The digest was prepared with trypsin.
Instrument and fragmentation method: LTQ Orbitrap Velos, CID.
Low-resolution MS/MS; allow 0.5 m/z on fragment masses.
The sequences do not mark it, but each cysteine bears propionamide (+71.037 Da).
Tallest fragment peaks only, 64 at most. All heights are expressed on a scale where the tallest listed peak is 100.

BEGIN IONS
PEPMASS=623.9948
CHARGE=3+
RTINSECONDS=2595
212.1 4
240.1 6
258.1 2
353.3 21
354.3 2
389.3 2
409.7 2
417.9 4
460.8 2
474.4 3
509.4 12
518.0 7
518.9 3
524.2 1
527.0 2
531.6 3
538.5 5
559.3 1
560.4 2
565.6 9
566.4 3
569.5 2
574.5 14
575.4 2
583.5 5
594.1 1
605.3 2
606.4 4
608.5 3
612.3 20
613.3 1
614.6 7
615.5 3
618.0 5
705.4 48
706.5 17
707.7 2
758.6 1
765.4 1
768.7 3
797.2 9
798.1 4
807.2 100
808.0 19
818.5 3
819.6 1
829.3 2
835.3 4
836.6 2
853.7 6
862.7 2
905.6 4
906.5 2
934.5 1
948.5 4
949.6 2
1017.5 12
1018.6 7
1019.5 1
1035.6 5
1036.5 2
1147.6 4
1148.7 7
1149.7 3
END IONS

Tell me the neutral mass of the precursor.
1868.963 Da, found by subtracting 1.00728 from the m/z and multiplying the difference by 3.

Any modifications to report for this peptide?
No.

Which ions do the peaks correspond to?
[(705.4, "y6"), (818.5, "y7"), (905.6, "y8"), (807.2, "y14(2+)"), (527.0, "b9(2+)"), (583.5, "b10(2+)"), (565.6, "y10-H2O(2+)"), (240.1, "b2-H2O"), (835.3, "b7-NH3"), (797.2, "b14-H2O(2+)"), (353.3, "y6(2+) or b6-H2O(2+)"), (574.5, "y10(2+) or b10-H2O(2+)"), (706.5, "y6 iso1"), (819.6, "y7 iso1"), (906.5, "y8 iso1")]

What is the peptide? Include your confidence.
{"QEPPRDEISIPYQGIK": 0.99}

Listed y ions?
y6, y7, y8 and y14.

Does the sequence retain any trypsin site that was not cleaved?
The missed-cleavage count is 1, with no cut after R5.

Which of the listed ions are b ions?
b9 and b10.